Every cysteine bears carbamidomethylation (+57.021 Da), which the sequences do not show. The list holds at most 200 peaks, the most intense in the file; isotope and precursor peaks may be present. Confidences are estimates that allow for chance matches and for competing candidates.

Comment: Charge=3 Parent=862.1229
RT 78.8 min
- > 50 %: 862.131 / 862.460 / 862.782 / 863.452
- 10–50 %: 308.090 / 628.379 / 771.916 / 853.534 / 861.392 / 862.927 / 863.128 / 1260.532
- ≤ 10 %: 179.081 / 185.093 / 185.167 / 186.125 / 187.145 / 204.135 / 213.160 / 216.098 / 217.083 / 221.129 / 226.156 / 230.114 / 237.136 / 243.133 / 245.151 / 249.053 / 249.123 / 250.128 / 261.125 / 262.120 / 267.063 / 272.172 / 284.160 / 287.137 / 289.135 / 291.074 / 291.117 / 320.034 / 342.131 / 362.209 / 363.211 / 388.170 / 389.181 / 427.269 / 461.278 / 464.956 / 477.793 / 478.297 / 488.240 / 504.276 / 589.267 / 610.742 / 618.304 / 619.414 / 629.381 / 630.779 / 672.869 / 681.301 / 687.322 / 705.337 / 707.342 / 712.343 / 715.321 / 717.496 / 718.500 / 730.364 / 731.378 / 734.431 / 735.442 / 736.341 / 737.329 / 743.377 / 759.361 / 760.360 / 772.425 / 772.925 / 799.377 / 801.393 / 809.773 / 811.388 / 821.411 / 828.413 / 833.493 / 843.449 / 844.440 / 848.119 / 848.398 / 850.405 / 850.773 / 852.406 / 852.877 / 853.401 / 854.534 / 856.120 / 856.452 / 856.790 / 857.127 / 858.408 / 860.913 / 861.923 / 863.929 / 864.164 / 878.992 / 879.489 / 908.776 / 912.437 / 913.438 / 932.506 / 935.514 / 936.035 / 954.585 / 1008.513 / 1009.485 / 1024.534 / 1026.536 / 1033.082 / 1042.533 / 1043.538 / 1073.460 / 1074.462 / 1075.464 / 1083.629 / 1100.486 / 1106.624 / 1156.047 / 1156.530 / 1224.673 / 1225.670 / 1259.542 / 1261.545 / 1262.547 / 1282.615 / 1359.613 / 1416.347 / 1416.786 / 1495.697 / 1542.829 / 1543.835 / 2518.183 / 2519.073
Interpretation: SAGASFGHITIPTNFETPKPVTVGR (90%)
Modified residues: none | Molecular formula: C116H182N32O35 | Calculated mass: 2583.3445 Da | Matched intensity: 38% | Cleavages seen: 10 of 24 | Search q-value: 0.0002 | Organism: Ixodes scapularis | Measured neutral mass: 2583.347 Da
What each peak is: 862.460 precursor^3 iso1; 862.131 precursor^3; 853.534 y8; 628.379 y6; 771.916 y14^2; 1042.533 b11; 772.925 y14^2 iso2; 1043.538 b11 iso1; 772.425 y14^2 iso1; 1542.829 y14; 854.534 y8 iso1; 828.413 b9; 715.321 b8; 879.489 y16^2 iso1; 856.790 precursor-H2O^3 iso2; 857.127 precursor-H2O^3 iso3; 856.120 precursor-H2O^3; 878.992 y16^2; 1543.835 y14 iso1; 954.585 y9; 856.452 precursor-H2O^3 iso1; 629.381 y6 iso1; 216.098 b3; 1083.629 y10; 427.269 y8^2; 687.322 a8; 1024.534 b11-H2O; 477.793 y9^2; 935.514 y17^2; 672.869 y12^2; 478.297 y9^2 iso1; 287.137 b4; 589.267 internal-PTNFE

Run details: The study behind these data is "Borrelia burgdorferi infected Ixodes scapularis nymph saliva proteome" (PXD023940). The sample: organism: Ixodes scapularis; material: saliva. Peptides were produced with trypsin as the protease. The data come from Q Exactive.